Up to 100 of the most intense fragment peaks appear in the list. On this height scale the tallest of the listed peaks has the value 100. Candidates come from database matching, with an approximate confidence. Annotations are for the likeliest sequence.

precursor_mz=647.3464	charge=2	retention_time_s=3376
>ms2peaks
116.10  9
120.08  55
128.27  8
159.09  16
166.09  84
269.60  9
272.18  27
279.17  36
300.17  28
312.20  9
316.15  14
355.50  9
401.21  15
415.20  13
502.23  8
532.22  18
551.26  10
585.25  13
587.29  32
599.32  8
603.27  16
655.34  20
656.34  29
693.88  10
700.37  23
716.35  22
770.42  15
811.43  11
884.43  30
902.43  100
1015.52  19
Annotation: 120.08 = Imm-F; 159.09 = Imm-W; 166.09 = y1; 272.18 = a2; 279.17 = y2; 300.17 = b2; 316.15 = internal DLS; 401.21 = internal IATD; 587.29 = b5; 700.37 = b6; 884.43 = b8-H2O; 902.43 = b8; 1015.52 = b9
Sequences that fit: {"WIATDLSDIIF": 0.99}
Mods: none
Theoretical neutral mass: 1292.6653 Da
Mass error: +10.0 ppm
Cleavages seen: 6 of 10
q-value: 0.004
Neutral mass: 1292.678 Da
Order not fixed by the main ion series: W1-I2, A3-D5, S7-D8

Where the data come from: The specimen is from Desulfofundulus sp. TPOSR. Conditions of this sample: strain: TPOSR (DSM 110707); genome: GCF_011393055.1; material: cells; treatment: methanol (20 mM) as electron donor; time: mid-exponential phase. The peptides come from proteins digested with trypsin. Fragmentation was carried out by HCD, with Orbitrap Exploris 480 as the instrument.